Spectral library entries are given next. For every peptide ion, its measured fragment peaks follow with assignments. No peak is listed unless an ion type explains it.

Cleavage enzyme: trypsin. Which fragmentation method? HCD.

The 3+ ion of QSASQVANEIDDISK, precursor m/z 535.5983
picco 129.103: 100 "y1-H2O"
picco 130.087: 41 "y1-NH3"
picco 147.113: 74 "y1"
picco 216.099: 64 "b2"
picco 234.145: 76 "y2"
picco 269.125: 27 "b3-H2O"
picco 287.135: 26 "b3"
picco 344.146: 31 "internal IDD"
picco 347.229: 42 "y3"
picco 356.158: 29 "b4-H2O"
picco 462.258: 50 "y4"
picco 484.216: 86 "b5-H2O"
picco 485.203: 34 "b5-NH3"
picco 502.226: 84 "b5"
picco 577.283: 100 "y5"
picco 583.283: 43 "b6-H2O"
picco 584.274: 31 "b6-NH3"
picco 601.292: 38 "b6"
picco 690.368: 98 "y6"
picco 819.415: 40 "y7"
picco 933.454: 59 "y8"
Chance of being right: 99%

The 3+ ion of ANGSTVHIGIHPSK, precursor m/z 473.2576
picco 110.072: 100 "Imm-H"
picco 129.103: 22 "y1-H2O"
picco 130.087: 12 "y1-NH3"
picco 147.113: 26 "y1"
picco 157.097: 8 "y3-H2O++"
picco 158.093: 11 "a2"
picco 169.061: 38 "b2-NH3"
picco 185.092: 11 "internal PS"
picco 186.088: 26 "b2"
picco 216.135: 9 "y2-H2O"
picco 234.145: 29 "y2"
picco 235.119: 10 "internal HP"
picco 237.134: 7 "internal VH"
picco 308.172: 21 "internal HIG"
picco 313.187: 14 "y3-H2O"
picco 331.198: 82 "y3"
picco 338.183: 8 "internal TVH"
picco 421.256: 14 "internal HIGI"
picco 435.751: 6 "y8-H2O++"
picco 444.757: 31 "y8++"
picco 450.247: 10 "y4-H2O"
picco 468.256: 13 "y4"
picco 544.812: 7 "y10++"
picco 588.332: 6 "y11++"
picco 616.841: 17 "y12++"
picco 638.363: 32 "y6"
picco 665.351: 14 "y13-NH3++"
picco 751.448: 22 "y7"
picco 888.509: 24 "y8"
Chance of being right: 99%

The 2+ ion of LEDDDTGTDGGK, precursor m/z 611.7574
picco 86.097: 100 "Imm-L/I"
picco 102.056: 19 "Imm-E"
picco 129.102: 13 "y1-H2O"
picco 130.087: 9 "y1-NH3"
picco 147.113: 10 "y1"
picco 215.139: 74 "a2"
picco 243.134: 28 "b2"
picco 261.156: 29 "y3"
picco 376.182: 12 "y4"
picco 534.256: 21 "y6"
picco 635.297: 21 "y7"
picco 980.373: 39 "y10"
picco 1109.422: 17 "y11"
Chance of being right: 99%

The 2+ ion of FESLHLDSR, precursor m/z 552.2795
picco 84.045: 25 "Imm-E-H2O"
picco 86.097: 100 "Imm-L/I"
picco 88.040: 25 "Imm-D"
picco 102.056: 20 "Imm-E"
picco 110.072: 47 "Imm-H"
picco 120.081: 69 "Imm-F"
picco 158.092: 7 "y1-NH3"
picco 173.129: 17 "internal SL-CO"
picco 175.120: 23 "y1"
picco 183.113: 12 "internal SL-H2O"
picco 199.072: 5 "internal ES-H2O"
picco 201.123: 11 "internal SL"
picco 217.082: 6 "internal ES"
picco 249.124: 29 "a2"
picco 259.107: 6 "b2-H2O"
picco 262.152: 44 "y2"
picco 277.118: 16 "b2"
picco 314.165: 13 "y5++"
picco 338.183: 5 "internal SLH"
picco 346.141: 7 "b3-H2O"
picco 364.149: 8 "b3"
picco 377.177: 8 "y3"
picco 414.223: 10 "y7++"
picco 478.746: 6 "y8++"
picco 490.263: 15 "y4"
picco 627.322: 23 "y5"
picco 827.443: 18 "y7"
Chance of being right: 99%

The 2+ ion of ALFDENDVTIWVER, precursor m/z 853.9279
picco 120.081: 100 "Imm-F"
picco 157.134: 62 "a2"
picco 159.092: 24 "Imm-W"
picco 175.119: 44 "y1"
picco 183.113: 11 "internal VT-H2O"
picco 185.129: 34 "b2"
picco 187.144: 38 "internal TI-CO"
picco 197.129: 12 "internal TI-H2O"
picco 201.124: 30 "internal VT"
picco 215.139: 19 "internal TI"
picco 229.119: 19 "internal VE"
picco 235.108: 28 "internal FD-CO"
picco 245.077: 12 "internal DE"
picco 263.104: 25 "internal FD"
picco 304.162: 18 "y2"
picco 403.231: 20 "y3"
picco 589.309: 72 "y4"
picco 702.393: 16 "y5"
picco 803.440: 73 "y6"
picco 902.510: 32 "y7"
picco 1017.540: 41 "y8"
picco 1131.583: 46 "y9"
picco 1260.632: 26 "y10"
picco 1375.653: 39 "y11"
picco 1522.725: 22 "y12"
Chance of being right: 99%